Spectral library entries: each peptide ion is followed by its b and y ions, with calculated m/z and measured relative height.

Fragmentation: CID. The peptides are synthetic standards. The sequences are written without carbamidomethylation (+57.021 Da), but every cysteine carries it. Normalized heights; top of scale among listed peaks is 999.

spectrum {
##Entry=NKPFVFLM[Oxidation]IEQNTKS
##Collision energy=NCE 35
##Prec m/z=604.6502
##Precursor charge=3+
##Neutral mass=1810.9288
225.121  20 (y4++)
234.145  50 (y2)
243.145  70 (b2)
244.137  30 (b4++)
335.193  20 (y3)
340.198  20 (b3)
353.672  20 (y6++)
367.205  30 (b6++)
410.214  40 (y7++)
423.747  150 (b7++)
449.235  150 (y4)
483.732  120 (y8++)
487.266  50 (b4)
497.265  220 (b8++)
540.274  70 (y9++)
553.807  250 (b9++)
577.294  460 (y5)
586.335  999 (b5)
613.808  70 (y10++)
618.328  60 (b10++)
663.342  20 (y11++)
682.358  150 (b11++)
706.337  150 (y6)
733.403  110 (b6)
739.379  70 (b12++)
785.403  200 (y13++)
789.903  470 (b13++)
819.421  90 (y7)
846.487  40 (b7)
849.450  519 (y14++)
853.950  420 (b14++)
966.456  60 (y8)
993.523  60 (b8)
1079.540  20 (y9)
}

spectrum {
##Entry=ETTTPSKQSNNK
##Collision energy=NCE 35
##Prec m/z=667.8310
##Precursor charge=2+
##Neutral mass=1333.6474
231.098  13 (b2)
261.156  53 (y2)
433.193  13 (b4)
451.738  263 (y8++)
462.231  105 (y4)
502.262  105 (y9++)
552.786  223 (y10++)
590.289  92 (y5)
594.778  66 (b11++)
603.310  223 (y11++)
718.384  53 (y6)
745.373  13 (b7)
805.416  53 (y7)
873.431  13 (b8)
902.469  999 (y8)
960.463  39 (b9)
1003.517  118 (y9)
1074.506  66 (b10)
1104.564  39 (y10)
1188.549  53 (b11)
}

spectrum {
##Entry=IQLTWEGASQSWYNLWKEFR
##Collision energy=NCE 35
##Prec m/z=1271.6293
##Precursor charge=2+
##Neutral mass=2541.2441
451.230  130 (y3)
456.282  30 (b4)
579.325  310 (y4)
642.361  40 (b5)
714.857  20 (y10++)
765.404  639 (y5)
771.404  70 (b6)
778.886  10 (y11++)
822.402  30 (y12++)
828.425  20 (b7)
857.920  20 (y13++)
878.488  310 (y6)
886.431  150 (y14++)
899.462  60 (b8)
950.952  80 (y15++)
986.494  20 (b9)
992.531  549 (y7)
1043.992  350 (y16++)
1046.518  20 (b17++)
1094.516  529 (y17++)
1111.039  20 (b18++)
1114.553  70 (b10)
1151.058  749 (y18++)
1155.595  699 (y8)
1184.573  40 (b19++)
1201.585  60 (b11)
1215.087  120 (y19++)
1341.674  490 (y9)
1387.664  30 (b12)
1428.706  829 (y10)
1550.727  50 (b13)
1556.765  330 (y11)
1643.797  809 (y12)
1664.770  30 (b14)
1714.834  230 (y13)
1771.855  999 (y14)
1777.854  100 (b15)
1900.898  370 (y15)
1963.934  40 (b16)
}

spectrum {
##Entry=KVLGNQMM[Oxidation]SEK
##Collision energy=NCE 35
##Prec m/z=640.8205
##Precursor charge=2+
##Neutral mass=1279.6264
228.171  45 (b2)
341.255  91 (b3)
363.187  136 (y3)
510.223  91 (y4)
527.239  91 (y9++)
576.773  272 (y10++)
769.322  91 (y6)
771.418  45 (b7)
883.365  136 (y7)
918.454  91 (b8)
940.386  590 (y8)
1005.486  45 (b9)
1053.470  999 (y9)
1134.528  182 (b10)
1152.539  409 (y10)
}

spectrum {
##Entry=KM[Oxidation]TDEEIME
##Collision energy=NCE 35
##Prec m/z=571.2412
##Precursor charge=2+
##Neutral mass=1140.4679
276.138  20 (b2)
279.101  380 (y2)
311.131  20 (b5++)
375.652  10 (b6++)
377.185  10 (b3)
392.185  40 (y3)
432.194  130 (b7++)
492.212  30 (b4)
497.715  450 (b8++)
521.228  50 (y4)
621.255  50 (b5)
650.270  20 (y5)
750.297  130 (b6)
765.297  10 (y6)
863.382  999 (b7)
866.345  70 (y7)
994.422  639 (b8)
1013.380  30 (y8)
}

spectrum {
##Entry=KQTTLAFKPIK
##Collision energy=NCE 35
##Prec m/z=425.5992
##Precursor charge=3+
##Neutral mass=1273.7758
147.113  210 (y1)
179.608  20 (b3++)
230.132  40 (b4++)
243.176  50 (y4++)
257.161  20 (b2)
260.197  10 (y2)
286.674  80 (b5++)
316.710  150 (y5++)
322.192  30 (b6++)
352.229  290 (y6++)
357.250  290 (y3)
358.208  90 (b3)
395.727  60 (b7++)
408.771  140 (y7++)
459.256  180 (b4)
485.345  150 (y4)
508.300  70 (b9++)
509.818  380 (y9++)
564.842  589 (b10++)
572.340  460 (b5)
573.848  999 (y10++)
632.413  330 (y5)
643.377  150 (b6)
703.450  270 (y6)
790.446  130 (b7)
816.534  60 (y7)
917.582  30 (y8)
918.541  70 (b8)
1018.630  10 (y9)
}

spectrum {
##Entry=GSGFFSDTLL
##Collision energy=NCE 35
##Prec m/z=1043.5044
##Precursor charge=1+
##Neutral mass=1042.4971
496.219  25 (b5)
548.293  25 (y5)
583.251  25 (b6)
695.361  37 (y6)
698.278  123 (b7)
799.326  210 (b8)
912.410  999 (b9)
986.483  25 (y9)
}

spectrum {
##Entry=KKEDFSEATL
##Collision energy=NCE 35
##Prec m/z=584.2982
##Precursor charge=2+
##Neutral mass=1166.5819
233.150  330 (y2)
257.197  80 (b2)
304.187  50 (y3)
368.187  50 (b6++)
386.240  40 (b3)
433.229  70 (y4)
468.227  200 (b8++)
501.267  450 (b4)
518.751  999 (b9++)
520.261  100 (y5)
648.335  240 (b5)
667.330  130 (y6)
735.367  150 (b6)
782.357  30 (y7)
864.410  370 (b7)
911.399  30 (y8)
935.447  849 (b8)
1036.495  100 (b9)
1039.494  100 (y9)
}

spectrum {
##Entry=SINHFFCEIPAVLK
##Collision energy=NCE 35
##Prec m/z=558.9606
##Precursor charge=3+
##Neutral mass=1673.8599
201.123  20 (b2)
260.197  10 (y2)
264.181  90 (y5++)
320.723  20 (y6++)
359.265  70 (y3)
373.685  20 (b6++)
430.302  20 (y4)
452.225  10 (b4)
453.700  160 (b7++)
465.260  120 (y8++)
518.221  390 (b8++)
527.355  999 (y5)
538.794  40 (y9++)
574.763  320 (b9++)
599.294  20 (b5)
623.290  10 (b10++)
640.439  150 (y6)
708.342  30 (b12++)
737.879  210 (y12++)
746.362  80 (b6)
764.884  20 (b13++)
769.482  230 (y7)
906.393  40 (b7)
929.512  40 (y8)
1035.435  190 (b8)
1148.519  30 (b9)
}